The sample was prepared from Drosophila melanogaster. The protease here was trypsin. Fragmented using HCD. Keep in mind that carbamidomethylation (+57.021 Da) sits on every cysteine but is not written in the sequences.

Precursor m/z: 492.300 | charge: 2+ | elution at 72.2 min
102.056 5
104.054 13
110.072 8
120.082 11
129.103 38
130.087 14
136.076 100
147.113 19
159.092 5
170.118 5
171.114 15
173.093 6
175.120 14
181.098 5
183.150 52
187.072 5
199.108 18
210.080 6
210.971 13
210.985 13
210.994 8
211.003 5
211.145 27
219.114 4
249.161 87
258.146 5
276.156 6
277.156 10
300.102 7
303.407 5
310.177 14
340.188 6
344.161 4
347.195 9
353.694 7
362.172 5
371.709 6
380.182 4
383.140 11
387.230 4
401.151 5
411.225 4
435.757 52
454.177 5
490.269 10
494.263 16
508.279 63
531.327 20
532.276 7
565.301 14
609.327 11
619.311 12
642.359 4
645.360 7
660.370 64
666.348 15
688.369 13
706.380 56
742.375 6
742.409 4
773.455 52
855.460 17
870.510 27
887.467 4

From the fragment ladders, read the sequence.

The uncharged mass of the precursor at m/z 492.300 (2+) is 982.585 Da.

y ladder from the C-terminus, baseline water + proton = 19.018:
y1 147.113: +128.095 = K
y? 531.327: +384.214 = a gap of unknown composition
y? 660.370: +129.043 = E
y? 773.455: +113.085 = L/I
y? 870.510: +97.055 = P
The gap from the last y ion to the whole peptide (MH+) is 113.08, which corresponds to L/I

That gives LPLE[gap 384.214]K; these steps do not settle the rest. L is written for L/I.

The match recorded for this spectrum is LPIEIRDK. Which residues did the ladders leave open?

384.214: IRD, 384.212 by calculation
Calculated mass 982.581 Da; observed 982.585 Da.

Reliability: 99%
Fragment assignments: 102.056: Imm-E | 129.103: y1-H2O+ | 130.087: y1-NH3+ | 147.113: y1+ | 183.150: a2+ | 211.145: b2+ | 340.188: int PIE | 387.230: y6++ | 435.757: y7++ | 531.327: y4+ | 642.359: y5-H2O+ | 660.370: y5+ | 773.455: y6+ | 870.510: y7+
Probable co-eluting peptide: YIPTPTYK, charge 2, m/z 491.77; its peaks: 277.156: b2+ | 310.177: y2+ | 411.225: y3+ | 508.279: y4+ | 609.327: y5+ | 706.380: y6+